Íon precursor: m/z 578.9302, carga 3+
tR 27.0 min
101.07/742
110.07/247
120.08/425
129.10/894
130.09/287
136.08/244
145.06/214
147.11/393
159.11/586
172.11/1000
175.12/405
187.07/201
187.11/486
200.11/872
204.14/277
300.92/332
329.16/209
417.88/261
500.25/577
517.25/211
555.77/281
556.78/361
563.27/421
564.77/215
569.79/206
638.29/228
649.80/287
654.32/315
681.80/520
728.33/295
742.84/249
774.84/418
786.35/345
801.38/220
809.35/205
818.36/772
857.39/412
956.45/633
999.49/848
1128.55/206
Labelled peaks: imm H = 110.07, imm F = 120.08, internal SG = 145.06, a_2 = 159.11, y_1 = 175.12, internal GE = 187.07, b_2 = 187.11, y_8(2+) = 500.25, y_4 = 517.25, y_9-H2O(2+) = 555.77, y_9(2+) = 564.77, y_10(2+) = 638.29, y_11-CH4SO(2+) = 649.80, y_5 = 654.32, y_11(2+) = 681.80, y_13-CH4SO(2+) = 742.84, y_13(2+) = 774.84, y_14-CH4SO(2+) = 786.35, y_6 = 801.38, y_14-H2O(2+) = 809.35, y_14(2+) = 818.36, y_8 = 999.49, y_9 = 1128.55
Call: VSGESM(ox)EPTFHNNNR (prob. 99%)
Mods: oxidation on M6
Chemical formula: C70H107N23O27S
Calculated monoisotopic mass: 1733.7427 Da
Error: +15.0 ppm
Bonds covered: 10 of 14
Species: Carnobacterium maltaromaticum

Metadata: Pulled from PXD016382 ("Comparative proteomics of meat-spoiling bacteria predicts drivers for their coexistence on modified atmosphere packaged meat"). Sample details: material: bacterial cells; medium: meat simulation medium; time: exponential growth phase. Cleavage enzyme: trypsin. Which instrument and fragmentation? Q Exactive HF-X and HCD.